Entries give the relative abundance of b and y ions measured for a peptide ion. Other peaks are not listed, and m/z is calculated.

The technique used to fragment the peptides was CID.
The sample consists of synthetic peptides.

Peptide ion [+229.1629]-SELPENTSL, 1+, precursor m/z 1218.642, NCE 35
peak(446.24, 51) [b2]
peak(559.33, 100) [b3]
peak(656.38, 5) [b4]
peak(660.32, 23) [y6]
peak(773.40, 10) [y7]
peak(785.42, 43) [b5]
peak(899.47, 42) [b6]
peak(902.45, 1) [y8]
peak(1000.51, 42) [b7]
peak(1087.55, 40) [b8]

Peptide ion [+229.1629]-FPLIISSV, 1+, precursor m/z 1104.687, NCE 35
peak(377.24, 22) [b1]
peak(474.29, 5) [b2]
peak(587.38, 36) [b3]
peak(700.46, 93) [b4]
peak(728.46, 29) [y7]
peak(813.54, 100) [b5]
peak(900.58, 47) [b6]
peak(987.61, 30) [b7]

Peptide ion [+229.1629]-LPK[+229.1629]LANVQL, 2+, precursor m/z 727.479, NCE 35
peak(260.16, 1) [y2]
peak(343.25, 38) [b1]
peak(455.83, 13) [b4(2+)]
peak(491.35, 20) [b5(2+)]
peak(548.37, 92) [b6(2+)]
peak(556.36, 6) [y8(2+)]
peak(597.90, 66) [b7(2+)]
peak(661.93, 100) [b8(2+)]
peak(797.56, 4) [b3]
peak(910.65, 5) [b4]
peak(981.69, 11) [b5]
peak(1014.65, 2) [y7]
peak(1095.73, 10) [b6]
peak(1111.70, 82) [y8]
peak(1194.80, 11) [b7]

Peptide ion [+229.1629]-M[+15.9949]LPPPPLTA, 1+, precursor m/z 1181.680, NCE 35
peak(377.21, 3) [b1]
peak(401.24, 1) [y4]
peak(490.29, 8) [b2]
peak(498.29, 18) [y5]
peak(587.34, 6) [b3]
peak(595.34, 13) [y6]
peak(692.40, 100) [y7]
peak(805.48, 7) [y8]
peak(991.58, 7) [b7]
peak(1092.63, 16) [b8]